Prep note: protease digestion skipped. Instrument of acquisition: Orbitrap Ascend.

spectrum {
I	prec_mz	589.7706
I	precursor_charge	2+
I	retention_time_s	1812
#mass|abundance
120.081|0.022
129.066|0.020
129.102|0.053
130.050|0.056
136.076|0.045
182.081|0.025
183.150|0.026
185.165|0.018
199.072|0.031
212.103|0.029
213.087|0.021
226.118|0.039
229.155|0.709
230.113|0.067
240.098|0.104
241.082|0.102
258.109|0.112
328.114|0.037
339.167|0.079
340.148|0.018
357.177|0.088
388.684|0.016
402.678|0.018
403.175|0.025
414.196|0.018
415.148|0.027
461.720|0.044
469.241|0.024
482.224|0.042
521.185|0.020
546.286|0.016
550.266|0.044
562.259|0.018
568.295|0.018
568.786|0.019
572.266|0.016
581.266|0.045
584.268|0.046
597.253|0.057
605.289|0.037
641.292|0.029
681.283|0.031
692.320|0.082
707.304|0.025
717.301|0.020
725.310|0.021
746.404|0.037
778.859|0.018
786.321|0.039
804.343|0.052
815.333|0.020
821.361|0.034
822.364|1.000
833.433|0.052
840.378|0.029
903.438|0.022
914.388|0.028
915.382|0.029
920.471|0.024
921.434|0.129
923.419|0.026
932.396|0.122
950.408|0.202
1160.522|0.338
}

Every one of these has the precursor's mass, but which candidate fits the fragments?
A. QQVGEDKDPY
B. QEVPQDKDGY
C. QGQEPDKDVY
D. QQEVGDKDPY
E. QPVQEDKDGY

B - QEVPQDKDGY. Per candidate, the matched b and y ions number 2 for A, 8 for B, 1 for C, 2 for D and 4 for E.

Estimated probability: 99%
Assigned peaks:
136.076  imm Y
182.081  y1
226.118  int(PQ)
230.113  a2
240.098  b2-H2O
241.082  b2-NH3
258.109  b2
339.167  b3-H2O
340.148  b3-NH3
357.177  b3
402.678  y7-H2O²⁺
403.175  y7-NH3²⁺
461.720  b8-H2O²⁺
469.241  int(PQDK)
482.224  y4
584.268  int(PQDKD)
597.253  y5
641.292  int(PQDKDG)
707.304  y6-H2O
725.310  y6
822.364  y7
921.434  y8
923.419  b8-NH3